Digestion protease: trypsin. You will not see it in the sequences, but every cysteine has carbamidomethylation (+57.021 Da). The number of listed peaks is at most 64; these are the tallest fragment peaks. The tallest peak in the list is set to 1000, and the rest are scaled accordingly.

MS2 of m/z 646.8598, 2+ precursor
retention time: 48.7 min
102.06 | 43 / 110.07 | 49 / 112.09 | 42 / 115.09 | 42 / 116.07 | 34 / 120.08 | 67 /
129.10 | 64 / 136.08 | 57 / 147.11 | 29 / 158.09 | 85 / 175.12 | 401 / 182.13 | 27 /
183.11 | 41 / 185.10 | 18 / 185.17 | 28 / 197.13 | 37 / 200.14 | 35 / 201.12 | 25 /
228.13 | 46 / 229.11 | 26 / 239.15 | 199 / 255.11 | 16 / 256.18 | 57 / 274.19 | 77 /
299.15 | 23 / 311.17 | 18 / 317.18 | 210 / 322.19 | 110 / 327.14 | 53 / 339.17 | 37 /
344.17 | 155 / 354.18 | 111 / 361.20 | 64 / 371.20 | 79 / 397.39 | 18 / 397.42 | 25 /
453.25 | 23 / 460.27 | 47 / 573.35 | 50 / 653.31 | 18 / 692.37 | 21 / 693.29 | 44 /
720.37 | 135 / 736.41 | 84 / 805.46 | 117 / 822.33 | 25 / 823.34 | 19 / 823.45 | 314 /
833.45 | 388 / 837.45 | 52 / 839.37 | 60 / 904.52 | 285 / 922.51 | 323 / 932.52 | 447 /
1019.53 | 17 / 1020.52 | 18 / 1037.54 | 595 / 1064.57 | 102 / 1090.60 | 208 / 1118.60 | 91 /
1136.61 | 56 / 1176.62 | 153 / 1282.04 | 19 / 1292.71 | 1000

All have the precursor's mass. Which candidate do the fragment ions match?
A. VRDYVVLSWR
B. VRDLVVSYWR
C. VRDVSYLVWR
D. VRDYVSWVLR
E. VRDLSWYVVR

C fits best. How many b and y ions does each candidate match? 9 for A, 8 for B, 14 for C, 9 for D and 8 for E.

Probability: 99%
Peak annotations:
* 112.09 = immonium R-NH3
* 136.08 = immonium Y
* 158.09 = y1-NH3
* 175.12 = y1
* 239.15 = b2-NH3
* 256.18 = b2
* 344.17 = y2-NH3
* 354.18 = b3-NH3
* 361.20 = y2
* 371.20 = b3
* 453.25 = b4-NH3
* 460.27 = y3
* 573.35 = y4
* 692.37 = a6
* 720.37 = b6
* 736.41 = y5
* 805.46 = a7
* 823.45 = y6
* 833.45 = b7
* 904.52 = a8
* 922.51 = y7
* 932.52 = b8
* 1019.53 = y8-H2O
* 1020.52 = y8-NH3
* 1037.54 = y8
* 1090.60 = a9
* 1118.60 = b9
* 1176.62 = y9-NH3
* 1292.71 = parent